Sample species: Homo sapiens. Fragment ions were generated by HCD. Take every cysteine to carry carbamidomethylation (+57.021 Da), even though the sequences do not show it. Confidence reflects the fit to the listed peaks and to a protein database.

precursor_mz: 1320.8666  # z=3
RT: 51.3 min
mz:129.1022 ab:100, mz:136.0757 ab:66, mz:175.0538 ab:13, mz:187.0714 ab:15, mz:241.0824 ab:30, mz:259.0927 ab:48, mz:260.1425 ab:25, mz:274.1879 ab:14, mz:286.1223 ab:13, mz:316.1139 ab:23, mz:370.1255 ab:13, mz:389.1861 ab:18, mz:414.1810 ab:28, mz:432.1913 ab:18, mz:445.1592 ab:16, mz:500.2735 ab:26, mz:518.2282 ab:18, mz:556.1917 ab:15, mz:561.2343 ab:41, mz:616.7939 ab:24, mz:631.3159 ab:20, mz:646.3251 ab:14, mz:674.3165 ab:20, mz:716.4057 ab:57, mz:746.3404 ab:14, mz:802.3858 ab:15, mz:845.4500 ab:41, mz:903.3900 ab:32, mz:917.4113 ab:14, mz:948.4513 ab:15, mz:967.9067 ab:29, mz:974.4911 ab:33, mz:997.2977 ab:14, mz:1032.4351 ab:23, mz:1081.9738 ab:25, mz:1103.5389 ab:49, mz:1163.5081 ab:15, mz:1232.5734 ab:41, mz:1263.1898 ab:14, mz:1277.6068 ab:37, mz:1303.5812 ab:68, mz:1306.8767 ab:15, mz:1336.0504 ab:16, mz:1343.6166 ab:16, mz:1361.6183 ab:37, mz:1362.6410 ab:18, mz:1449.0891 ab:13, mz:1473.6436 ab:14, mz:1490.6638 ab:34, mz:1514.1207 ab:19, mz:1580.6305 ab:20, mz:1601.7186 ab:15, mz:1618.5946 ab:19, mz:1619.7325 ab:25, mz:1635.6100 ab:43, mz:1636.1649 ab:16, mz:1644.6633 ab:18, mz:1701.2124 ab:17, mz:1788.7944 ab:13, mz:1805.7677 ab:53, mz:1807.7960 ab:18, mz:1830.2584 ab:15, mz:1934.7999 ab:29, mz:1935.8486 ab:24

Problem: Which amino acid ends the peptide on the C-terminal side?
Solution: Lysine, written K.

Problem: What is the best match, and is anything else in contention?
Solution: [Carbamyl]-MKEEIQDEEDDDDYVEEGEEEEEEEEGGLRGEK
Estimated probability: 99%

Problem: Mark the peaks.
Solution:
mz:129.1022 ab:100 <y1-H2O>, mz:136.0757 ab:66 <imm(Y)>, mz:175.0538 ab:13 <b1>, mz:187.0714 ab:15 <int. EG>, mz:241.0824 ab:30 <int. EE-H2O>, mz:259.0927 ab:48 <int. EE>, mz:260.1425 ab:25 <?>, mz:274.1879 ab:14 <?>, mz:286.1223 ab:13 <b2-NH3>, mz:316.1139 ab:23 <int. EEG>, mz:370.1255 ab:13 <?>, mz:389.1861 ab:18 <?>, mz:414.1810 ab:28 <b3-H2O>, mz:432.1913 ab:18 <b3>, mz:445.1592 ab:16 <int. EEGE>, mz:500.2735 ab:26 <int. KEEI>, mz:518.2282 ab:18 <?>, mz:556.1917 ab:15 <?>, mz:561.2343 ab:41 <b4>, mz:616.7939 ab:24 <y11^2>, mz:631.3159 ab:20 <?>, mz:646.3251 ab:14 <a5>, mz:674.3165 ab:20 <b5>, mz:716.4057 ab:57 <y7>, mz:746.3404 ab:14 <?>, mz:802.3858 ab:15 <b6>, mz:845.4500 ab:41 <y8>, mz:903.3900 ab:32 <y16^2>, mz:917.4113 ab:14 <b7>, mz:948.4513 ab:15 <?>, mz:967.9067 ab:29 <y17^2>, mz:974.4911 ab:33 <y9>, mz:997.2977 ab:14 <?>, mz:1032.4351 ab:23 <y18^2>, mz:1081.9738 ab:25 <y19^2>, mz:1103.5389 ab:49 <y10>, mz:1163.5081 ab:15 <y20^2>, mz:1232.5734 ab:41 <y11>, mz:1263.1898 ab:14 <?>, mz:1277.6068 ab:37 <?>, mz:1303.5812 ab:68 <?>, mz:1306.8767 ab:15 <?>, mz:1336.0504 ab:16 <y23^2>, mz:1343.6166 ab:16 <y12-H2O>, mz:1361.6183 ab:37 <y12>, mz:1362.6410 ab:18 <?>, mz:1449.0891 ab:13 <y25-H2O^2>, mz:1473.6436 ab:14 <y13-NH3>, mz:1490.6638 ab:34 <y13>, mz:1514.1207 ab:19 <?>, mz:1580.6305 ab:20 <?>, mz:1601.7186 ab:15 <y14-H2O>, mz:1618.5946 ab:19 <b13-NH3>, mz:1619.7325 ab:25 <y14>, mz:1635.6100 ab:43 <b13>, mz:1636.1649 ab:16 <?>, mz:1644.6633 ab:18 <?>, mz:1701.2124 ab:17 <?>, mz:1788.7944 ab:13 <?>, mz:1805.7677 ab:53 <y16>, mz:1807.7960 ab:18 <?>, mz:1830.2584 ab:15 <?>, mz:1934.7999 ab:29 <y17>, mz:1935.8486 ab:24 <?>

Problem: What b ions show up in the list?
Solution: b1, b3, b4, b5, b6, b7 and b13.

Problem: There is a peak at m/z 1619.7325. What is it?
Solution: It is y14 at m/z 1619.7325: the last 14 residues (EEEEEEEGGLRGEK), charge 1+.